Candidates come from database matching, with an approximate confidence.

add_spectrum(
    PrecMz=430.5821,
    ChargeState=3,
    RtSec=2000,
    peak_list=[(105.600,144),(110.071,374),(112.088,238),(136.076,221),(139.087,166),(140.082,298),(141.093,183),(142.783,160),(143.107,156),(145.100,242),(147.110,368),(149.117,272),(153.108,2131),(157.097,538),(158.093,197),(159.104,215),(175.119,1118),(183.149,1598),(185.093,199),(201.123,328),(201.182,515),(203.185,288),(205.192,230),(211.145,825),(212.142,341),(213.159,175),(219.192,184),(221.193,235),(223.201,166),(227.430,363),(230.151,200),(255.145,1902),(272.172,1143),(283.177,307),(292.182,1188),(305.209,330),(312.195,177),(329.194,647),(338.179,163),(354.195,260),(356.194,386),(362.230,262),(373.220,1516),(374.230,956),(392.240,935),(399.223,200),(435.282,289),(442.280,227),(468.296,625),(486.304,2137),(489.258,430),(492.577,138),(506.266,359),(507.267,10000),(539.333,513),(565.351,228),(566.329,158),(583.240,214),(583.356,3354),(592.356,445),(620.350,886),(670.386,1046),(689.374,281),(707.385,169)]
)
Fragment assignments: 507.27 -> b(2), 583.36 -> y(5), 486.30 -> y(4), 255.15 -> y(2)-NH3, 183.15 -> int PL-CO, 373.22 -> y(3), 292.18 -> y(5)²⁺, 272.17 -> y(2), 175.12 -> y(1), 670.39 -> y(6), 392.24 -> b(1), 620.35 -> b(3), 211.15 -> int PL, 468.30 -> y(4)-H2O, 157.10 -> int SP-CO, 592.36 -> a(3), 489.26 -> b(2)-H2O, 356.19 -> y(3)-NH3, 201.12 -> int IS, 283.18 -> y(5)-H2O²⁺, 689.37 -> b(4)-H2O, 112.09 -> immonium R-NH3, 565.35 -> y(5)-H2O, 399.22 -> int SPLT, 185.09 -> int SP, 158.09 -> y(1)-NH3, 707.39 -> b(4), 566.33 -> y(5)-NH3
Peptide matches:
- [iTRAQ8plex]-SDISPLTPR 99%
Modifications: an iTRAQ 8-plex tag on the N-terminus
Precursor mass error: -3.8 ppm
Cleavages seen: 8 of 8
Protein match: Microtubule associated protein 1B (MAP1B, A0A452EI94)
Organism: Capra hircus
Precursor neutral mass: 1288.724 Da
Order not shown by the fragments: none

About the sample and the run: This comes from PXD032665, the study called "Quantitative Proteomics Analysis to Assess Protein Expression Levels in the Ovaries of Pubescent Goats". Sample from Capra hircus. Sample conditions: strain: Anhui white goat; material: ovary; itraq mix: prepubertal and pubertal ovaries. Cleaved with trypsin. Instrument of acquisition: Q Exactive HF.